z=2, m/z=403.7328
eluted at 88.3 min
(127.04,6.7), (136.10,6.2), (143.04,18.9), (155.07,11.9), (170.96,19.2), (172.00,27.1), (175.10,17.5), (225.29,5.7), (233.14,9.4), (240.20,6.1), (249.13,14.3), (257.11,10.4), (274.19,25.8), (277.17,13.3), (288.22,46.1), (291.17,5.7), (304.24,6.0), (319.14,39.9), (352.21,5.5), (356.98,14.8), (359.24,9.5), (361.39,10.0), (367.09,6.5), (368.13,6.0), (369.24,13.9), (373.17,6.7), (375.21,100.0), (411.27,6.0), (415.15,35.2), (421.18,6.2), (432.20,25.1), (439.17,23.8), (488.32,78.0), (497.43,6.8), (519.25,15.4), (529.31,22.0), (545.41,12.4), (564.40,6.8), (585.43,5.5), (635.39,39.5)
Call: GNFISLR
Confidence: very strong
Not ruled out: none in contention
Modifications: none
Chemical formula: C36H59N11O10
Error: +7.9 ppm
Share of listed intensity explained: 59%
Backbone bonds with an ion: 5 of 6
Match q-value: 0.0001
Order not fixed by the main ion series: G1-N2
Ions assigned: 155.07 b2-NH3, 172.00 b2, 175.10 y1, 288.22 y2, 291.17 a3, 319.14 b3, 375.21 y3, 415.15 b4-NH3, 432.20 b4, 488.32 y4, 519.25 b5, 635.39 y5

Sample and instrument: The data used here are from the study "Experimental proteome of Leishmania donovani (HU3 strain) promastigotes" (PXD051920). The origin of the sample is Leishmania donovani. Recorded for this sample: strain: HU3; material: promastigote cells; time: mid-logarithmic growth phase; medium: RPMI with 10% fetal bovine serum and hemin. Protease used: trypsin. The instrument in this experiment was LTQ Orbitrap Velos. The fragment scans are low resolution (about ±0.5 m/z).